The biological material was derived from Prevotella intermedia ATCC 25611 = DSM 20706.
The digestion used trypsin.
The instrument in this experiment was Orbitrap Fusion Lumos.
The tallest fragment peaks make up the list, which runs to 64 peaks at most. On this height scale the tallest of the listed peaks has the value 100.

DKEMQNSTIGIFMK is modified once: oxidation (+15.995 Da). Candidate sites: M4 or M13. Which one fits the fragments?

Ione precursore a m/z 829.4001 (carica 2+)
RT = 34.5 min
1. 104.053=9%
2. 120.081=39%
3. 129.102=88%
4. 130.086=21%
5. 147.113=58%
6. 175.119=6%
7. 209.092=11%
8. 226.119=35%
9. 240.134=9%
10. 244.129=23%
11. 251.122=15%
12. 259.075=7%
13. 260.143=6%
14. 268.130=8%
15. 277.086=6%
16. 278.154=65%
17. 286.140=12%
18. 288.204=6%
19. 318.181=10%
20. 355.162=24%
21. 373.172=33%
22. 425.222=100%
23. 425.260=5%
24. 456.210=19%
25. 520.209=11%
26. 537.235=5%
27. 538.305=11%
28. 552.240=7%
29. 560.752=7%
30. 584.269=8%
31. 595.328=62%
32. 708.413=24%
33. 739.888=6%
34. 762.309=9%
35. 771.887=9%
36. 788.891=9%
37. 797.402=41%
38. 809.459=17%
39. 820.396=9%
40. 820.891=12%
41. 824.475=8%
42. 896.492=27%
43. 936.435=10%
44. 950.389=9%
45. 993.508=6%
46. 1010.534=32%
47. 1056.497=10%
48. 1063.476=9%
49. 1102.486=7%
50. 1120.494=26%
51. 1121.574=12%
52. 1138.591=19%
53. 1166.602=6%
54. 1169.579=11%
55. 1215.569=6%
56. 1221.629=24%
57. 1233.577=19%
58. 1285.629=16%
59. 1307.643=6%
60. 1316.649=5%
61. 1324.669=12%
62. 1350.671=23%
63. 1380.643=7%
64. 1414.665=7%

Modification at M4 explains y2 at 278.154, y3 at 425.222 and y5 at 595.328; modification at M13 does not. With the modification at M4, the peptide reads DKEM[Oxidation]QNSTIGIFMK.

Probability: 99%
Annotation: imm(M) = 104.053, imm(F) = 120.081, y1-H2O = 129.102, y1-NH3 = 130.086, y1 = 147.113, b2-H2O = 226.119, b2 = 244.129, int. EM[Oxidation]-H2O = 259.075, y2-H2O = 260.143, int. EM[Oxidation] = 277.086, y2 = 278.154, int. GIF = 318.181, b3-H2O = 355.162, b3 = 373.172, y3 = 425.222, b4-CH4SO = 456.210, b4 = 520.209, y4 = 538.305, b10-NH3++ = 552.240, b10++ = 560.752, b5-CH4SO = 584.269, y5 = 595.328, y6 = 708.413, y13-CH4SO++ = 739.888, b6 = 762.309, y13++ = 771.887, p-CH4SO++ = 797.402, y7 = 809.459, p-H2O++ = 820.396, p-NH3++ = 820.891, y8 = 896.492, b8 = 950.389, y9-NH3 = 993.508, y9 = 1010.534, b10-CH4SO = 1056.497, b9 = 1063.476, b10-H2O = 1102.486, b10 = 1120.494, y10-NH3 = 1121.574, y10 = 1138.591, b11-CH4SO = 1169.579, b11-H2O = 1215.569, y11-CH4SO = 1221.629, b11 = 1233.577, y11 = 1285.629, b12-CH4SO = 1316.649, y12-CH4SO = 1350.671, b12 = 1380.643, y12 = 1414.665
Likely interfering peptide: TEKEYGDIIISANNNGQTLHLR, charge 3, m/z 829.43; its peaks: y1 = 175.119, y2 = 288.204, y3 = 425.260, y7 = 824.475, b8 = 936.435, y10 = 1166.602, y12 = 1324.669